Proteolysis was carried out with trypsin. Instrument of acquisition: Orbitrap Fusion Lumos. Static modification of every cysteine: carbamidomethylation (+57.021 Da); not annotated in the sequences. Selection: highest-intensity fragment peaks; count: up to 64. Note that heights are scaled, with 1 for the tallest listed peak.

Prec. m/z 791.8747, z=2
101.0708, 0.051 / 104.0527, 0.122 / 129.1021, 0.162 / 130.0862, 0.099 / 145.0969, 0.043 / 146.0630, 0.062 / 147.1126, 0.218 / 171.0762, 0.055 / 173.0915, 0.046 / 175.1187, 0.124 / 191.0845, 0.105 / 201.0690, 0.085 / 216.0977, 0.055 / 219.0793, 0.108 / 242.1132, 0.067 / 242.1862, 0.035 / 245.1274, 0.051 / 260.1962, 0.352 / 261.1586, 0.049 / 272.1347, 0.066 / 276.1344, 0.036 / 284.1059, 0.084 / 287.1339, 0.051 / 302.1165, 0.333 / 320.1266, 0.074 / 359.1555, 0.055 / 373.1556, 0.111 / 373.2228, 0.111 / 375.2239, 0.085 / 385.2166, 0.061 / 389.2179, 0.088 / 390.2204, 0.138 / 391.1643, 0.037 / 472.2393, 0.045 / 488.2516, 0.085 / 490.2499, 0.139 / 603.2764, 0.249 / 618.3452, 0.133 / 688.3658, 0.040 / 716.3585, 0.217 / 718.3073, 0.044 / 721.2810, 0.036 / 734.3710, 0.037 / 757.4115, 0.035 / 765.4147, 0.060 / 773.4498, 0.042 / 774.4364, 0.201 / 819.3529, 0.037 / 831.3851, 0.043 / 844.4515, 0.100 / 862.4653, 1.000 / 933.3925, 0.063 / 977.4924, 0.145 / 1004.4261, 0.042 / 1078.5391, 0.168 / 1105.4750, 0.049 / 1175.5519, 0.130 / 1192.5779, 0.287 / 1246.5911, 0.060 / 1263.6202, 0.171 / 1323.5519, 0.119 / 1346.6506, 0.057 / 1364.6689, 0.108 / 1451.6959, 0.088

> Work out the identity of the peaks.
104.0527 = imm(M), 129.1021 = y1-18, 130.0862 = y1-17, 145.0969 = int TA-28, 147.1126 = y1, 173.0915 = int TA, 191.0845 = a2, 201.0690 = b2-18, 216.0977 = int NT, 219.0793 = b2, 242.1862 = y2-18, 245.1274 = int PF, 260.1962 = y2, 287.1339 = int TAN, 302.1165 = b3-18, 320.1266 = b3, 359.1555 = int KDD, 373.1556 = b4-18, 373.2228 = int PFK, 375.2239 = y3, 391.1643 = b4, 472.2393 = y4-18, 488.2516 = int DPFK, 490.2499 = y4, 603.2764 = int PFKDD, 618.3452 = y5, 716.3585 = int PFKDDL, 721.2810 = b7, 765.4147 = y6, 844.4515 = y7-18, 862.4653 = y7, 977.4924 = y8, 1078.5391 = y9, 1175.5519 = y10-17, 1192.5779 = y10, 1246.5911 = y11-17, 1263.6202 = y11, 1323.5519 = b12, 1346.6506 = y12-18, 1364.6689 = y12, 1451.6959 = y13

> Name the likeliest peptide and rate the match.
1) MSTANTDPFKDDLK (0.99)

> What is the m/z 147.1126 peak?
For m/z 147.1126, the assignment is y1: the last residue (K), charge 1+.